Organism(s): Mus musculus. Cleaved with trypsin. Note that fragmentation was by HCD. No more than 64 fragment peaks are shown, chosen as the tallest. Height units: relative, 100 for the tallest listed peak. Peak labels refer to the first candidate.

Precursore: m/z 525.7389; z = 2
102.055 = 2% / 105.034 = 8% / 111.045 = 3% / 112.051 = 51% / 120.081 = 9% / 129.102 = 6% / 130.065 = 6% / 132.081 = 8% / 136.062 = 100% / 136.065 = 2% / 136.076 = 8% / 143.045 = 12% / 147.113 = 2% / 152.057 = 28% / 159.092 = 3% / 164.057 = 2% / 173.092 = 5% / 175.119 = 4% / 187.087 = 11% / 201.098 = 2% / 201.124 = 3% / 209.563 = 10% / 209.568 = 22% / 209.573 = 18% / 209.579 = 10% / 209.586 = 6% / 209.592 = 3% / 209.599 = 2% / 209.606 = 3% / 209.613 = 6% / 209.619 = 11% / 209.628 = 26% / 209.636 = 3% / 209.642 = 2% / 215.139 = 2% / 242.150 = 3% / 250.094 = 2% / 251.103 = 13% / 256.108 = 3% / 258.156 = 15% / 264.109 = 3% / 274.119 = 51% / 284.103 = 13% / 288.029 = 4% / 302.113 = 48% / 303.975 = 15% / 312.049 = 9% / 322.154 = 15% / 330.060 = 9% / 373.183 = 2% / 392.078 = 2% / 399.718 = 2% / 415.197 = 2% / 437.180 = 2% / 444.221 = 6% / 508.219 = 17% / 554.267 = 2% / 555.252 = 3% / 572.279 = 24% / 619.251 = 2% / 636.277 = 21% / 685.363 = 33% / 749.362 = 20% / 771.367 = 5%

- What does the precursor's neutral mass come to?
  1049.463 Da, the result of (m/z minus 1.00728) times 2.

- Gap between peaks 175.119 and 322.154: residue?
  A difference of 147.035 is observed; it matches methionine (M) with oxidation, residue mass 147.035.

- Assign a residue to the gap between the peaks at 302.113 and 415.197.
  Gap 113.084: leucine or isoleucine (L/I), residue mass 113.084.

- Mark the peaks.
  W immonium 159.092 | y1 175.119 | y2-CH4SO 258.156 | a2 274.119 | b2-H2O 284.103 | b2 302.113 | y2 322.154 | y3-CH4SO 373.183 | b3 415.197 | y3 437.180 | y4-CH4SO 444.221 | y4 508.219 | y5-CH4SO 572.279 | y5-NH3 619.251 | y5 636.277 | y6-CH4SO 685.363 | y6 749.362

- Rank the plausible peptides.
  DWLQADM(ox)R (very high, 99%)

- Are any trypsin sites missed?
  No, none.

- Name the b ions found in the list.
  b2 and b3.

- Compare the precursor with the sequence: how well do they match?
  By calculation the m/z is 525.7373, which means an error of +3.1 ppm.

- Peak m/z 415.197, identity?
  The annotation at m/z 415.197 is b3, which stands for the first 3 residues (DWL), charge 1+.